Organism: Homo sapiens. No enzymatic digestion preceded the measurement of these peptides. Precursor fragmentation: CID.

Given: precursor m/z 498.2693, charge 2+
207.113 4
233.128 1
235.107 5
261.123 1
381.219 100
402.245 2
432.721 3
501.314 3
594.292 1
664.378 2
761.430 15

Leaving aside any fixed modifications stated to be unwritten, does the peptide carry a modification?
None to report.

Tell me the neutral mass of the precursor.
Take the m/z, subtract 1.00728, multiply what remains by 2, and you get 994.524 Da.

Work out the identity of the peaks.
402.245 y3, 501.314 y4, 664.378 y5, 761.430 y6, 381.219 y6++, 235.107 b2, 594.292 b5, 432.721 b7++, 207.113 a2, 233.128 int. PY-CO, 261.123 int. PY

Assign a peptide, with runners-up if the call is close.
* YAPYVNRI	99%